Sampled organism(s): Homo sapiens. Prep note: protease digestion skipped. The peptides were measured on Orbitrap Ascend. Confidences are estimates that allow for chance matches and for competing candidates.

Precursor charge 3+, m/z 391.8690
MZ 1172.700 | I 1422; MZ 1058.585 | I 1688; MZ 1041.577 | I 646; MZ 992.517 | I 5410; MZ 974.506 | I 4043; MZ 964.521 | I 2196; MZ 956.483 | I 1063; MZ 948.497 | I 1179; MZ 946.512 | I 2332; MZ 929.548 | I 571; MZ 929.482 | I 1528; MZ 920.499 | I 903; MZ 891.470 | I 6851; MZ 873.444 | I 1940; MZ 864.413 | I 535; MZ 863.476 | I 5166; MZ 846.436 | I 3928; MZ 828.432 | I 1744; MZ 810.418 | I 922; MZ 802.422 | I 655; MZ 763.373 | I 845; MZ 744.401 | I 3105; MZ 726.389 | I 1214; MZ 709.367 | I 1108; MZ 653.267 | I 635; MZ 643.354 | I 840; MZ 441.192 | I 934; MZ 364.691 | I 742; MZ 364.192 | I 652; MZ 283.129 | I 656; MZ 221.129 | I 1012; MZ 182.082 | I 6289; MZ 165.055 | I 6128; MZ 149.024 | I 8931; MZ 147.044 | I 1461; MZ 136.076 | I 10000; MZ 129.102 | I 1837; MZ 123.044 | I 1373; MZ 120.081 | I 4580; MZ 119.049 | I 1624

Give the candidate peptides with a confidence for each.
KKRDDTFTY
Confidence: near certain, 99%
Next best: none

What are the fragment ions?
136.076 (immonium Y); 891.470 (b7); 182.082 (y1); 992.517 (b8); 863.476 (a7); 120.081 (immonium F); 974.506 (b8-H2O); 744.401 (b6); 964.521 (a8); 129.102 (b2++); 726.389 (b6-H2O); 643.354 (b5); 283.129 (y2); 364.192 (b6-NH3++)

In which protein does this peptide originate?
Pleckstrin homology domain-containing family G member 1 (PLEKHG1, Q9ULL1), residues 352 to 360.